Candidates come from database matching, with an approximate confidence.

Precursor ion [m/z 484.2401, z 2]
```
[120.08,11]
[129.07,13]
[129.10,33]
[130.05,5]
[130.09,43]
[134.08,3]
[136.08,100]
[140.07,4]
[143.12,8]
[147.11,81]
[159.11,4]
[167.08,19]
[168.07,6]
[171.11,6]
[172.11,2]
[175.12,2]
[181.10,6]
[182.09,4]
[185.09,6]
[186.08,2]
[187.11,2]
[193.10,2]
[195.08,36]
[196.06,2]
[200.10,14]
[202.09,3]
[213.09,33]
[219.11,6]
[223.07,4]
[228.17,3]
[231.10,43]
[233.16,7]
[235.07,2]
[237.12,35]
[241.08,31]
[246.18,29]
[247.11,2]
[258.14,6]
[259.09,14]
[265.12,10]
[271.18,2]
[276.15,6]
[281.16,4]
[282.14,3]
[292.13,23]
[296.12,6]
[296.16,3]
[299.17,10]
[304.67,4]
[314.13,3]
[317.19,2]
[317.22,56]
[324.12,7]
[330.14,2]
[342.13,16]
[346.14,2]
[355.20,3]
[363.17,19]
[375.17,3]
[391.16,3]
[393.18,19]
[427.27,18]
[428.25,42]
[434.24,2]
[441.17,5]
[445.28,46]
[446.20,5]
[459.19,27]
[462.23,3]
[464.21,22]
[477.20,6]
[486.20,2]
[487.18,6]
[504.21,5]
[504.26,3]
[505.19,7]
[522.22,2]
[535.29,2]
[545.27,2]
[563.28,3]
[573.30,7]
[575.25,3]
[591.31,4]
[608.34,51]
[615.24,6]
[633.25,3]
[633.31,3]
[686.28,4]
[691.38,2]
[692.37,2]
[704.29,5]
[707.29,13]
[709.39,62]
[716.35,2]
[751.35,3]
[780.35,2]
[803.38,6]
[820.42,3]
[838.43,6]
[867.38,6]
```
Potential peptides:
#1 EETYQAVK | high
Modified residues: none; Theoretical neutral mass: 966.4658 Da; Intensity explained: 72%; Bond coverage: 7 of 7; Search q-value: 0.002; Protein match: Dolichyl-diphosphooligosaccharide--protein glycosyltransferase subunit 2 (AXG93_3105s1190, A0A176WLM7); Position in protein: 54-61; Organism: Marchantia polymorpha; Neutral mass: 966.466 Da; Specificity: one end was not made by the enzyme
Peak assignments: 129.10 = y(1)-H2O, 130.09 = y(1)-NH3, 136.08 = immonium Y, 143.12 = int(AV-CO), 147.11 = y(1), 171.11 = int(AV), 172.11 = int(QA-CO), 200.10 = int(QA), 228.17 = y(2)-H2O, 231.10 = a(2), 237.12 = int(TY-CO), 241.08 = b(2)-H2O, 246.18 = y(2), 247.11 = int(TY-H2O), 259.09 = b(2), 265.12 = int(TY), 292.13 = int(YQ), 296.16 = y(5)-NH3++, 299.17 = int(QAV), 304.67 = y(5)++, 317.22 = y(3), 342.13 = b(3)-H2O, 355.20 = y(6)++, 363.17 = int(YQA), 375.17 = int(TYQ-H2O), 393.18 = int(TYQ), 427.27 = y(4)-H2O, 428.25 = y(4)-NH3, 445.28 = y(4), 462.23 = int(YQAV), 464.21 = int(TYQA), 505.19 = b(4)-H2O, 522.22 = int(ETYQ), 591.31 = y(5)-NH3, 608.34 = y(5), 633.25 = b(5)-H2O, 691.38 = y(6)-H2O, 692.37 = y(6)-NH3, 704.29 = b(6)-H2O, 709.39 = y(6), 820.42 = y(7)-H2O, 838.43 = y(7)

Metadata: In terms of species, the sample is from Marchantia polymorpha. Proteolysis: trypsin. The peptide ions were fragmented by HCD; the mass spectrometer was Orbitrap Exploris 480.